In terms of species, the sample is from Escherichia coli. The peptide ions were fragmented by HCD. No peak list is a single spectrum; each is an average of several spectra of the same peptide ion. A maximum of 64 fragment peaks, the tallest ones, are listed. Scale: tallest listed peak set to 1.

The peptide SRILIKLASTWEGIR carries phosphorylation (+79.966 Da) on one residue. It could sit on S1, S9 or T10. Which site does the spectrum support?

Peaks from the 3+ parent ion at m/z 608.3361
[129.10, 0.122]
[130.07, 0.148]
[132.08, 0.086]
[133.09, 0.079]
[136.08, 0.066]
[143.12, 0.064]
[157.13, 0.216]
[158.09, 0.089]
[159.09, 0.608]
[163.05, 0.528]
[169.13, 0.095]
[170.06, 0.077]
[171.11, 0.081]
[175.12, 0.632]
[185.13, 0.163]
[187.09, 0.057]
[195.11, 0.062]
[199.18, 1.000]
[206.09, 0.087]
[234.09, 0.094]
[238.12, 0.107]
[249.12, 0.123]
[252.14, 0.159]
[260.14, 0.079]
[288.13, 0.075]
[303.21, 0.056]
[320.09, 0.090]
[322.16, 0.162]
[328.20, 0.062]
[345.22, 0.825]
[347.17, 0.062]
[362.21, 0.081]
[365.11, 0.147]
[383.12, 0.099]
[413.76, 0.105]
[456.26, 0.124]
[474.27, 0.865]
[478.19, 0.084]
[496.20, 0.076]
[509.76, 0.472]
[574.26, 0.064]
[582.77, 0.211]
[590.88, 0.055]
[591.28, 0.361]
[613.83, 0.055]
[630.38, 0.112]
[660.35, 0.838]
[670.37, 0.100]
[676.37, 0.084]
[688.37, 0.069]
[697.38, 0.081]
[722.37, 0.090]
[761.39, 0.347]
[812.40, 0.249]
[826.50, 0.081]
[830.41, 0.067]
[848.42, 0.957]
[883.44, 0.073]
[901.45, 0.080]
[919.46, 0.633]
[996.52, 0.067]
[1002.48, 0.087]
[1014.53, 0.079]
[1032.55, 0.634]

ion(s): y7 at 848.42, y8 at 919.46 and y9 at 1032.55 | fits: S1 | does not fit: S9. Evidence: y7 at 848.42, y8 at 919.46 and y9 at 1032.55. Fits S1. Does not fit T10. Position of the modification: S1. Written out: S[Phospho]RILIKLASTWEGIR.

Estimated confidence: 99%
Ion assignments: int GI-CO 143.12 | int LA-CO 157.13 | y1-NH3 158.09 | imm(W) 159.09 | int GI 171.11 | y1 175.12 | int LA 185.13 | int TW-CO 260.14 | int TW 288.13 | y5-NH3 2+ 322.16 | y3-NH3 328.20 | y3 345.22 | y4-H2O 456.26 | y4 474.27 | y5 660.35 | y6 761.39 | y7-H2O 830.41 | y7 848.42 | y8-H2O 901.45 | y8 919.46 | y9-H2O 1014.53 | y9 1032.55